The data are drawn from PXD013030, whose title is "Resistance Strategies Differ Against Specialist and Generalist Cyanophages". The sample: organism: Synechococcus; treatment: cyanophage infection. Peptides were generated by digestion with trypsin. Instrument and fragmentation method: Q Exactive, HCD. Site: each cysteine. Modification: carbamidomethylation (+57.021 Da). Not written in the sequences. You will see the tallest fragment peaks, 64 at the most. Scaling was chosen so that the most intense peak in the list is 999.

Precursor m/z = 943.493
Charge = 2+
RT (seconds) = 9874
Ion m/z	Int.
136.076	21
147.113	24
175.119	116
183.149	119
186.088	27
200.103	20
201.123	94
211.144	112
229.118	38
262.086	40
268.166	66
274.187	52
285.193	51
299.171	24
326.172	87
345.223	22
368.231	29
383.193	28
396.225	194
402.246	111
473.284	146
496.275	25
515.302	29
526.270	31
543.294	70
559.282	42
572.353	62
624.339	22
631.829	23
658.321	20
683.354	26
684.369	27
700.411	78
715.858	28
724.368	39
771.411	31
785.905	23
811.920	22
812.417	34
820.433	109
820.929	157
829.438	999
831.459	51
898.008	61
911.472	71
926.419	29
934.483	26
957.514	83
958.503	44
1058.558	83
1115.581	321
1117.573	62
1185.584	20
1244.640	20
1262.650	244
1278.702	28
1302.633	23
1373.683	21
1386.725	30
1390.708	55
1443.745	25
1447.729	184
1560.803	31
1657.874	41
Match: DIPLGQFGTQEQVAGAVR (0.99)
Explained intensity: 61%
Order not shown by the fragments: D1-I2, Q10-E11
Matched peaks:
mz,ion
175.119,y1
183.149,int. IP-CO
186.088,int. GQ
200.103,int. AGA
201.123,a2
211.144,int. IP
229.118,b2
268.166,int. PLG
274.187,y2
299.171,int. LGQ
326.172,b3
345.223,y3
396.225,int. PLGQ
402.246,y4
473.284,y5
496.275,b5
543.294,int. PLGQF
572.353,y6
624.339,b6
631.829,y12^2
700.411,y7
715.858,y14-NH3^2
724.368,y14^2
771.411,b7
820.433,y16-H2O^2
820.929,y16-NH3^2
934.483,precursor-H2O^2
957.514,y9
1058.558,y10
1115.581,y11
1244.640,y12-H2O
1262.650,y12
1373.683,y13-NH3
1390.708,y13
1447.729,y14
1560.803,y15
1657.874,y16